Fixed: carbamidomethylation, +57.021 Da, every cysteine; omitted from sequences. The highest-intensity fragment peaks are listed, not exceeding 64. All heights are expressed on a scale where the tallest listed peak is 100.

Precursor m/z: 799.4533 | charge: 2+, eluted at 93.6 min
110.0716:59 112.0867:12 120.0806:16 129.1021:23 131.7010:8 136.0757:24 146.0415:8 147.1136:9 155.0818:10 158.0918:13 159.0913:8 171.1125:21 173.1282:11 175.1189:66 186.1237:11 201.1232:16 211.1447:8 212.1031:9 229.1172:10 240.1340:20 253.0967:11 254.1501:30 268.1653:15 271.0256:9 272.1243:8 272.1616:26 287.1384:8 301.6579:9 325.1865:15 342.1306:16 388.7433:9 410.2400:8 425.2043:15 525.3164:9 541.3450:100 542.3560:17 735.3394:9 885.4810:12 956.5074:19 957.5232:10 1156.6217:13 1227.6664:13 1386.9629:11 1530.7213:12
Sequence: LGTVATVATQDPAVVR
How sure: 0.99
Modifications: none
Chemical formula: C69H120N20O23
Precursor mass error: +5.3 ppm
Backbone bonds with an ion: 8 of 15
Observed mass: 1596.892 Da
What each peak is: immonium R-17 (112.0867); y1-17 (158.0918); b2 (171.1125); internal-TV-28 (173.1282); y1 (175.1189); internal-TV (201.1232); b3-18 (254.1501); internal-PAV (268.1653); b3 (272.1616); y5 (541.3450); y8 (885.4810); y9 (956.5074); y11 (1156.6217); y12 (1227.6664)

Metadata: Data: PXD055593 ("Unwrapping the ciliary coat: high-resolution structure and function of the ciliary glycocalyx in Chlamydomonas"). The analysed material came from Chlamydomonas reinhardtii. Recorded for this sample: strain: M32; genotype: wild type; material: isolated cilia. Proteins were cut into peptides with trypsin. Instrument: Q Exactive HF, HCD.